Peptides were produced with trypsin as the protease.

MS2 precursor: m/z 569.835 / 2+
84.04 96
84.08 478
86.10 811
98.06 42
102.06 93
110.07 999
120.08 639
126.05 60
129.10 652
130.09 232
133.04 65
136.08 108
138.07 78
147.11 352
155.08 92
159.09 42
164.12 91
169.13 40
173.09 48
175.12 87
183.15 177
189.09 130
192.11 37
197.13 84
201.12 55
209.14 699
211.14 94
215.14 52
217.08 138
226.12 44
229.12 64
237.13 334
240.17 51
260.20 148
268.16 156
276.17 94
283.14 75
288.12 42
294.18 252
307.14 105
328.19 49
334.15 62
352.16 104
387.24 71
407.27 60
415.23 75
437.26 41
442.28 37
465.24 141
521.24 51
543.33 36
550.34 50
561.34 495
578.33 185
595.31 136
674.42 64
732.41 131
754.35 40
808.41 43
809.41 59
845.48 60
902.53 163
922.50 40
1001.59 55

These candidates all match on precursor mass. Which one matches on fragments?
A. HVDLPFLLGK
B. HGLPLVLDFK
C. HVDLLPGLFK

HVDLLPGLFK, option C. Ion types: b and y; matched: 7 for A, 4 for B and 13 for C.

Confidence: confident
Peak identities:
m/z 110.07: H immonium
m/z 86.10: L/I immonium
m/z 209.14: a2
m/z 129.10: y1-H2O
m/z 120.08: F immonium
m/z 561.34: y5
m/z 84.08: K-NH3 immonium
m/z 147.11: y1
m/z 237.13: b2
m/z 294.18: y2
m/z 130.09: y1-NH3
m/z 578.33: b5
m/z 183.15: int. LP-CO
m/z 902.53: y8
m/z 268.16: int. LPG
m/z 465.24: b4
m/z 732.41: b7
m/z 352.16: b3
m/z 276.17: y2-H2O
m/z 211.14: int. LP
m/z 155.08: int. PG
m/z 415.23: int. PGLF
m/z 229.12: int. DL
m/z 674.42: y6
m/z 334.15: b3-H2O
m/z 845.48: b8
m/z 407.27: y3
m/z 201.12: int. DL-CO
m/z 1001.59: y9
m/z 550.34: a5
m/z 328.19: int. VDL